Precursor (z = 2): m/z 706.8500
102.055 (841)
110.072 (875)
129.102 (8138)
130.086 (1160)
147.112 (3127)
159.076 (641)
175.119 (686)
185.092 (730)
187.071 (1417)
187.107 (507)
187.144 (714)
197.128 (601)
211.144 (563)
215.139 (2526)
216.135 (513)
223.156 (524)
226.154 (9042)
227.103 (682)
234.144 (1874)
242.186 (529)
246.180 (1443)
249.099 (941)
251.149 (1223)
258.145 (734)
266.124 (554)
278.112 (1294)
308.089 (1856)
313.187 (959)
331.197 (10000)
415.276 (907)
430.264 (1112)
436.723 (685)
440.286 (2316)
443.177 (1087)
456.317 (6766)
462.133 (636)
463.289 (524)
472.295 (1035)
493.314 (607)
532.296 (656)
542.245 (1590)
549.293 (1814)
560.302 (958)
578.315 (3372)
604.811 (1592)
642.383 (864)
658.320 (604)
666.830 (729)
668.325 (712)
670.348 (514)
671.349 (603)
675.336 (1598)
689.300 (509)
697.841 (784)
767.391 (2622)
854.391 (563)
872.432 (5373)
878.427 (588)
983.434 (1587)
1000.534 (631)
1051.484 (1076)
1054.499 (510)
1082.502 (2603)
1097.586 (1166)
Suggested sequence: ADEPKPSEEVPSK (prob. 99%)
Molecular formula: C60H97N15O24
Monoisotopic mass: 1411.6831 Da
Precursor error: +1.7 ppm
Bonds covered: 9 of 12
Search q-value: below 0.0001
Organism: Danio rerio
Precursor neutral mass: 1411.685 Da
Order not shown by the fragments: A1-D2, P6-E8
Labelled peaks:
- E immonium, 102.055
- y1-H2O, 129.102
- y1-NH3, 130.086
- y1, 147.112
- a2, 159.076
- b2, 187.071
- y2-H2O, 216.135
- y2, 234.144
- y3-H2O, 313.187
- y3, 331.197
- y4, 430.264
- y8(2+), 436.723
- internal PSEE, 443.177
- internal PSEEV, 542.245
- y10(2+), 549.293
- y11-H2O(2+), 604.811
- internal PKPSEE, 668.325
- y6-H2O, 670.348
- prec-H2O(2+), 697.841
- b8, 854.391
- y8, 872.432
- b9, 983.434
- y9, 1000.534
- a10, 1054.499
- b10, 1082.502
- y10, 1097.586

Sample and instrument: Derived from Danio rerio. Conditions of this sample: material: whole brain homogenate. The enzyme used for digestion was trypsin. Source instrument: Q Exactive.